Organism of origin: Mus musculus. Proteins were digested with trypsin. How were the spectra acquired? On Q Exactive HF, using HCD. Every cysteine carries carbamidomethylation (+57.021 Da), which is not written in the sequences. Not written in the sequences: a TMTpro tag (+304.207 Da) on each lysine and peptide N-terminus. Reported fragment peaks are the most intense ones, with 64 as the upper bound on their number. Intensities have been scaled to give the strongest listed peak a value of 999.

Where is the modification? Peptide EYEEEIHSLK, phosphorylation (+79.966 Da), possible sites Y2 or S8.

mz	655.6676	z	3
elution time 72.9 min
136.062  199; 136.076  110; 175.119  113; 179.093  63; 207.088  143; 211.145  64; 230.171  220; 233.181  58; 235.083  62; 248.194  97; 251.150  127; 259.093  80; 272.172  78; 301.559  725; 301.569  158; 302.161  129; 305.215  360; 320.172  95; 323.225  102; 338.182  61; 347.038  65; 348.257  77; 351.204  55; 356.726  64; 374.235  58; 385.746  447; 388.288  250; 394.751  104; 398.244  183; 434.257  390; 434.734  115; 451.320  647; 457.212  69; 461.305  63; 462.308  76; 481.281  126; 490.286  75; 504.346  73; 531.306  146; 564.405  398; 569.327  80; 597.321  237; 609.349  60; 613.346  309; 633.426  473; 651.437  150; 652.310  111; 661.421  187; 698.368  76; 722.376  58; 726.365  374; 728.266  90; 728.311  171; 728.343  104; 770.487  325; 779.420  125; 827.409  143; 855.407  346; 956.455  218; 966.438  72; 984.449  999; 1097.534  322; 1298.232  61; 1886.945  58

Localized to S8: EYEEEIHS(+79.97)LK. The assignment to S8 agrees with b3 at 726.365, b4 at 855.407 and b5 at 984.449, while the assignment to Y2 does not.

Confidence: 99%
Ions assigned:
| m/z | ion |
|---|---|
| 451.32 | y1 |
| 564.41 | y2 |
| 434.73 | y4(2+) |
| 434.26 | b1 |
| 597.32 | b2 |
| 726.37 | b3 |
| 855.41 | b4 |
| 984.45 | b5 |
| 1097.53 | b6 |
| 633.43 | y3-H3PO4 |
| 770.49 | y4-H3PO4 |
| 385.75 | y4-H3PO4(2+) |
| 966.44 | b5-H2O |
| 652.31 | b8-H3PO4(2+) |
| 569.33 | a2 |
| 698.37 | a3 |
| 827.41 | a4 |
| 956.46 | a5 |
| 251.15 | internal IH |
| 259.09 | internal EE |
| 136.08 | imm. Y |
| 305.22 | tag ion |